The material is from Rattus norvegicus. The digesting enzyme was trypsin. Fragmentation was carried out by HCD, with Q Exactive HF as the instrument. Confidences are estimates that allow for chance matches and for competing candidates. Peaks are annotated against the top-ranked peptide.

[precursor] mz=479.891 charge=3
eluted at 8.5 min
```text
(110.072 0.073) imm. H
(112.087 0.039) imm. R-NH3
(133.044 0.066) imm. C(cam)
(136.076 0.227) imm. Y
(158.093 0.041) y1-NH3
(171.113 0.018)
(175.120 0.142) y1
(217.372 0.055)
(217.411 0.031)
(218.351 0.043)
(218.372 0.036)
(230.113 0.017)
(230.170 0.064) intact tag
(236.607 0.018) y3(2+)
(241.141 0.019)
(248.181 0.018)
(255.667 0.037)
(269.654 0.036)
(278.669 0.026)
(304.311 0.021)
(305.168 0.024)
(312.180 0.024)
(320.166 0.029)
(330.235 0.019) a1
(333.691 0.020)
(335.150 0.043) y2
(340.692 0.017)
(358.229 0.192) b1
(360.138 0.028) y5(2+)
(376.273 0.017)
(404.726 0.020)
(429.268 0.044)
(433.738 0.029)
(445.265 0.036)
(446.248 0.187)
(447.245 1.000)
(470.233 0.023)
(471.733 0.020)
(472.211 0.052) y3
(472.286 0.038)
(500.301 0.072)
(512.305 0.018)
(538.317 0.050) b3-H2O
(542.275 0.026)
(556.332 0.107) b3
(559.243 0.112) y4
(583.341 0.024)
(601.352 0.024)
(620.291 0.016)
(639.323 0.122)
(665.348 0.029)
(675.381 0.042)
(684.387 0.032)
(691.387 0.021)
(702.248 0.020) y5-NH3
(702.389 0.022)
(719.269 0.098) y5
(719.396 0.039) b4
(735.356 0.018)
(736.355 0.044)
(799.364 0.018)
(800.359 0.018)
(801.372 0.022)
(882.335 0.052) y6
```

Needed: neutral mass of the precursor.
First m/z − 1.00728, then × 3: 1436.651 Da.

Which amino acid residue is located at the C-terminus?
Arginine [R].

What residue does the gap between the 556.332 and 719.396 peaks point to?
The gap comes to 163.064. The residue that fits is tyrosine (Y), residue mass 163.063.

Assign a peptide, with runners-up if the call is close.
[TMT6plex]-QPTYC[Carbamidomethyl]SHC[Carbamidomethyl]R (confidence 99%)

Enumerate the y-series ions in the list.
y1, y2, y3, y4, y5 and y6.

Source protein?
Protein kinase C epsilon type (Prkce, P09216), residues 179 to 187 (other genes whose proteins hold it: 1).

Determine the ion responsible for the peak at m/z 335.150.
Peak m/z 335.150 -> y2: the last 2 residues (CR), charge 1+.

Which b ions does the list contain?
b1, b3 and b4.